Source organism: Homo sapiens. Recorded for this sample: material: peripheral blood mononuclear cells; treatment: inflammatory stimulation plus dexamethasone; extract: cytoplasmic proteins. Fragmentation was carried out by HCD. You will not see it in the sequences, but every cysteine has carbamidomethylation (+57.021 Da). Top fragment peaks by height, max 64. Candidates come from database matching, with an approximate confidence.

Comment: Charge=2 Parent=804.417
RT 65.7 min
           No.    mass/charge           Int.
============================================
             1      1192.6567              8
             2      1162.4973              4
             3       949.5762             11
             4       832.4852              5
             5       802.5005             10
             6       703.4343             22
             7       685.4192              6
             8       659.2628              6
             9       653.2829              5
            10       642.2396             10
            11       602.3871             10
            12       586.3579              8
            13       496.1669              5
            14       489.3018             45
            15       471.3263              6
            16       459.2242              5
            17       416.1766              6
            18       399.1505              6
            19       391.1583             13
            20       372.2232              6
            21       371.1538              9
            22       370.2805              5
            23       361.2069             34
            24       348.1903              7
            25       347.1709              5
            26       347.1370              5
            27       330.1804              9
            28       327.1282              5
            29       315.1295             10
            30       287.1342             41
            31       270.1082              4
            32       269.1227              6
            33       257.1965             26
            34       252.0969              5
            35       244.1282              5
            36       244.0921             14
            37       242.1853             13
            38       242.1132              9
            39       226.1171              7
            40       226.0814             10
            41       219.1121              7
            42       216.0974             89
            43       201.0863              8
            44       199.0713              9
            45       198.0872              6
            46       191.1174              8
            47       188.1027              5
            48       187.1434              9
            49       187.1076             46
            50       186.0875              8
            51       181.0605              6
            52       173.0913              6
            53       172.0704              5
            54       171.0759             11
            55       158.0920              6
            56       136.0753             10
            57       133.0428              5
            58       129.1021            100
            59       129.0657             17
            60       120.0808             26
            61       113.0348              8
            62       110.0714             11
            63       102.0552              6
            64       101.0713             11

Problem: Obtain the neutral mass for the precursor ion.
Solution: The calculation (m/z − 1.00728) × 2 returns 1606.819 Da.

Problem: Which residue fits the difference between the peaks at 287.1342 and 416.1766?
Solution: The observed gap, 129.0424, agrees with the residue mass of glutamate (E), 129.0426.

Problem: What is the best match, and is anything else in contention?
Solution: TNAENEFVTIKKDV
Posterior probability: 99%

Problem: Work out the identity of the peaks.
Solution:
- 216.0974: b2
- 489.3018: y4
- 287.1342: b3
- 361.2069: y3
- 257.1965: internal-KK
- 120.0808: F immonium
- 703.4343: y6
- 244.0921: internal-EN
- 391.1583: internal-NEF
- 242.1853: internal-IK
- 949.5762: y8
- 602.3871: y5
- 642.2396: b6-NH3
- 226.0814: internal-EN-H2O
- 802.5005: y7
- 315.1295: internal-NAE
- 199.0713: b2-NH3
- 330.1804: internal-FVT-H2O
- 201.0863: internal-AE
- 1192.6567: y10
- 186.0875: internal-NA
- 348.1903: internal-FVT
- 685.4192: y6-H2O
- 198.0872: b2-H2O
- 173.0913: internal-AE-CO
- 416.1766: b4
- 659.2628: b6
- 471.3263: internal-TIKK
- 269.1227: b3-H2O
- 399.1505: b4-NH3
- 102.0552: E immonium
- 158.0920: internal-NA-CO
- 372.2232: internal-KKD
- 188.1027: a2
- 244.1282: internal-KD
- 370.2805: internal-IKK
- 270.1082: b3-NH3

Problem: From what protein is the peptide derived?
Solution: Keratin, type II cytoskeletal 1 (KRT1, P04264), residues 278 to 291.

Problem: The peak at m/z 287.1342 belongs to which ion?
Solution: It is b3 at m/z 287.1342: the first 3 residues (TNA), charge 1+.

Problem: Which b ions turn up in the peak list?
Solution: b2, b3, b4 and b6.